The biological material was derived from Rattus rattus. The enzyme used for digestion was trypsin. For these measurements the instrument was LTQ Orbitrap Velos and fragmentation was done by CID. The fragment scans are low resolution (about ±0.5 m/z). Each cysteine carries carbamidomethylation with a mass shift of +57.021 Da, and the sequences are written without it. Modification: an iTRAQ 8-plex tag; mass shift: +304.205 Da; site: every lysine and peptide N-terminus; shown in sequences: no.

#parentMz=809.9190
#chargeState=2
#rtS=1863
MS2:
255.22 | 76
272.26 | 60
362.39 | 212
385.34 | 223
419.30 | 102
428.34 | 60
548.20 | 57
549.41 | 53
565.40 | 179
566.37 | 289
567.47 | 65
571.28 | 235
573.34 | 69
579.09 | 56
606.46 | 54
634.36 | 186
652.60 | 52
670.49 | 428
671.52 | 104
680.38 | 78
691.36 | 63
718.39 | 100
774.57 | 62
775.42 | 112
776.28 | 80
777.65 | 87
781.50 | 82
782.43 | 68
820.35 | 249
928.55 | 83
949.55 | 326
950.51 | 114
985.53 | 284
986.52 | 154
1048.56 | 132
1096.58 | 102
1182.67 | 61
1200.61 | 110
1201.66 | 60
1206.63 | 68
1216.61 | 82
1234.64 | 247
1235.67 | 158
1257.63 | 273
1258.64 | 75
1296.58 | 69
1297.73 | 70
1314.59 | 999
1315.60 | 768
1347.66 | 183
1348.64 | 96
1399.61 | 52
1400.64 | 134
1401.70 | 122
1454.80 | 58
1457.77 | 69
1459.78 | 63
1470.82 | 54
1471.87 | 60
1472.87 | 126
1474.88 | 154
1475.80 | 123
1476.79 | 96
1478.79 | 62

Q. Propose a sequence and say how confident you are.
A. GGSQGEEVGELPR - 99%

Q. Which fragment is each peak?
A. y2-17 at 255.22 | y2 at 272.26 | b1 at 362.39 | y3 at 385.34 | b2 at 419.30 | y5 at 571.28 | a4 at 606.46 | b4 at 634.36 | y6 at 670.49 | y6 13C at 671.52 | b5 at 691.36 | y7-18 at 781.50 | b6 at 820.35 | y8 at 928.55 | b7 at 949.55 | b7 13C at 950.51 | y9 at 985.53 | y9 13C at 986.52 | b8 at 1048.56 | y10-17 at 1096.58 | y11-18 at 1182.67 | y11 at 1200.61 | y11 13C at 1201.66 | a10 at 1206.63 | b10-18 at 1216.61 | b10 at 1234.64 | b10 13C at 1235.67 | y12 at 1257.63 | y12 13C at 1258.64 | b11 at 1347.66 | b11 13C at 1348.64

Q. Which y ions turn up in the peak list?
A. y2, y3, y5, y6, y8, y9, y11 and y12.